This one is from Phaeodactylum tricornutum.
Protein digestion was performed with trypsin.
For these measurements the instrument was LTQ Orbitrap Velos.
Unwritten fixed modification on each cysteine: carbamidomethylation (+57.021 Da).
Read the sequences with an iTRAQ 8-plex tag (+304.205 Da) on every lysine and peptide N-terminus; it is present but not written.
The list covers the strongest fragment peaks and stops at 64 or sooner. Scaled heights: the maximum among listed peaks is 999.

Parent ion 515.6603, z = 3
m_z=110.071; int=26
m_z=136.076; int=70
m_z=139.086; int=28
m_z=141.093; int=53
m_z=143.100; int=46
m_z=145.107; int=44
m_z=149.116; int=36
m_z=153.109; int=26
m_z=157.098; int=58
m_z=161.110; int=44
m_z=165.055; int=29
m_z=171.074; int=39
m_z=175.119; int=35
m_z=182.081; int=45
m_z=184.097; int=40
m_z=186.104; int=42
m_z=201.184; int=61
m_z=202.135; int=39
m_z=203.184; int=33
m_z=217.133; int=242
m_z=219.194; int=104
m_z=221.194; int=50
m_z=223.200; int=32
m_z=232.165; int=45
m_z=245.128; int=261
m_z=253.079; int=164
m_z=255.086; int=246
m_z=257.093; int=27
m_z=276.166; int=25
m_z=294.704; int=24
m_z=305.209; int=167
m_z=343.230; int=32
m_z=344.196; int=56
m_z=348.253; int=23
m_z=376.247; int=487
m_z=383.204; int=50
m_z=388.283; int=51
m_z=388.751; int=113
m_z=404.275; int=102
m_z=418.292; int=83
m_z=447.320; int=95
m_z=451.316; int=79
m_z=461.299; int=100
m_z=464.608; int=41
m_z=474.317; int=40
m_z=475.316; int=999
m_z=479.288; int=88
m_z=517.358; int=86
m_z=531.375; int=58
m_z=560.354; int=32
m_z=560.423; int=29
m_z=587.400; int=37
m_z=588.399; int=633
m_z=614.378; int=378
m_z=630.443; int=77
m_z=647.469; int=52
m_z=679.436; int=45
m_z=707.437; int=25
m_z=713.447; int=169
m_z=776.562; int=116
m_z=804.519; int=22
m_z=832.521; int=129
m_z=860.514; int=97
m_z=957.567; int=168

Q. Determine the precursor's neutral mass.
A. The m/z less the proton mass (1.00728), all multiplied by 3, is 1543.959 Da.

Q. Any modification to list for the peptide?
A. No, there is none to report.

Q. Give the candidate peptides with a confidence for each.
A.
- AVIPFVKY (very strong, 99%)

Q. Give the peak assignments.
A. y1 = 182.08; y2 = 614.38; y3 = 713.45; y4 = 860.51; y5 = 957.57; y5(2+) = 479.29; b1 = 376.25; b2 = 475.32; b3 = 588.40; b5 = 832.52; a1 = 348.25; a2 = 447.32; internal PF-28 = 217.13; internal PF = 245.13; internal PFV = 344.20; immonium Y = 136.08; intact tag = 305.21

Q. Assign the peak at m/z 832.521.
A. At m/z 832.521 the ion is b5, which denotes the first 5 residues (AVIPF), charge 1+.

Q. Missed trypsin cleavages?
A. 1 missed: after K7.

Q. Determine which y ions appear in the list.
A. y1, y2, y3, y4 and y5.